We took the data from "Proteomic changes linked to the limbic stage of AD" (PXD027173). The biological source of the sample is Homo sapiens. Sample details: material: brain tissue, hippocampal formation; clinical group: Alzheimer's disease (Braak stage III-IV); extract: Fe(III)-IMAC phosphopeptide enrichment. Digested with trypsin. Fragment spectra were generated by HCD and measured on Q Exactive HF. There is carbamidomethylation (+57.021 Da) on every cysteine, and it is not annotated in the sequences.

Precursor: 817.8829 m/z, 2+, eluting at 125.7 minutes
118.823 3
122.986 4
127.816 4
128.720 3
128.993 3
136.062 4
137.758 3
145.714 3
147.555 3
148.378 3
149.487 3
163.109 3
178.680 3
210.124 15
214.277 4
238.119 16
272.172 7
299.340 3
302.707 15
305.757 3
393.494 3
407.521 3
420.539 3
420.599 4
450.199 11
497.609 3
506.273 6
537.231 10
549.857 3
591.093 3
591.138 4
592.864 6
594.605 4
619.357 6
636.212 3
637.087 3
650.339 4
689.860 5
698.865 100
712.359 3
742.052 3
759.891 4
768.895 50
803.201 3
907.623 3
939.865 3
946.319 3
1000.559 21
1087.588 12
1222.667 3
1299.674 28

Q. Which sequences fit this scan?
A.
1) GT[Phospho]PPDSPGNLLSFPR | confident, 99%

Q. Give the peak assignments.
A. 238.119 is b3-H3PO4, 272.172 is y2, 450.199 is b5-H3PO4, 506.273 is y4, 537.231 is b6-H3PO4, 619.357 is y5, 650.339 is y12++, 689.860 is y13-H2O++, 698.865 is y13++, 768.895 is prec-H3PO4++, 1000.559 is y9, 1087.588 is y10, 1299.674 is y12